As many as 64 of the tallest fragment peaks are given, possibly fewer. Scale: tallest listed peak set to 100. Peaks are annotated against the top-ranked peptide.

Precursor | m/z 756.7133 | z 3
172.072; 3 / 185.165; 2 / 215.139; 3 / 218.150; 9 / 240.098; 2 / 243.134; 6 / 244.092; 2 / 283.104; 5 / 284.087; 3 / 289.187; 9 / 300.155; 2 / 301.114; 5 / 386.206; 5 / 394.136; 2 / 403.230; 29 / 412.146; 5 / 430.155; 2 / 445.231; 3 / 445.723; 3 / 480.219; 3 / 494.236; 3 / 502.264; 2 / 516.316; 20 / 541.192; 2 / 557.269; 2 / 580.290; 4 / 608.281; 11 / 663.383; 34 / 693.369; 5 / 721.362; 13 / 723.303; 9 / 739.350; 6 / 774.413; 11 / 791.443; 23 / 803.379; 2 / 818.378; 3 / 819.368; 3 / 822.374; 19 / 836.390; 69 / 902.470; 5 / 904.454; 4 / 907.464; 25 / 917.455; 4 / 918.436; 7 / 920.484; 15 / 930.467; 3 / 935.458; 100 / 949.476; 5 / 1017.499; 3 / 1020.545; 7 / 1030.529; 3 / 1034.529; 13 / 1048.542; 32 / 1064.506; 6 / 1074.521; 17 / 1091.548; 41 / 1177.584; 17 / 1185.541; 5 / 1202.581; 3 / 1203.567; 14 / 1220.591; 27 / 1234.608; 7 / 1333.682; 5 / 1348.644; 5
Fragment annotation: internal-GN 172.072 | internal-LE-CO 215.139 | y2 218.150 | internal-LE 243.134 | internal-NE 244.092 | internal-EGN-H2O 283.104 | y3 289.187 | b3 300.155 | internal-EGN 301.114 | y4-NH3 386.206 | y4 403.230 | internal-EGNE 430.155 | b4 494.236 | y5 516.316 | b10-H2O++ 580.290 | b5 608.281 | y6 663.383 | a6 693.369 | b6 721.362 | b13++ 739.350 | y7-NH3 774.413 | y7 791.443 | b14++ 803.379 | b7-H2O 818.378 | b7-NH3 819.368 | b7 836.390 | y8-H2O 902.470 | a8 907.464 | b8-H2O 917.455 | b8-NH3 918.436 | y8 920.484 | b8 935.458 | y9-NH3 1017.499 | a9 1020.545 | b9-H2O 1030.529 | y9 1034.529 | b9 1048.542 | y10-NH3 1074.521 | y10 1091.548 | b10 1177.584 | y11-H2O 1202.581 | y11-NH3 1203.567 | y11 1220.591 | b11 1234.608 | y12 1333.682 | b12 1348.644
Best hit: LGEH(+57.02)NIDVLEGNEQFINAAK, medium, 65%; (+57.02)-LGEHNIDVLEGNEQFINAAK, very low, 5%
The peaks do not settle the modification site.

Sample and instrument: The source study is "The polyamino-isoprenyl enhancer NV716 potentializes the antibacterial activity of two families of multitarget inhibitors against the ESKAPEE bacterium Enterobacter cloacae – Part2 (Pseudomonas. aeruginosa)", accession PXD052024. This sample is of Pseudomonas aeruginosa BWHPSA046 origin. Conditions of this sample: strain: PAO1; material: total cell lysate; extract: streptavidin enrichment of desthiobiotin-clicked proteins. Enzyme: trypsin. MS used: Q Exactive Plus. The peak lists were processed by MaxQuant, which moves fragments of known charge to their 1+ m/z.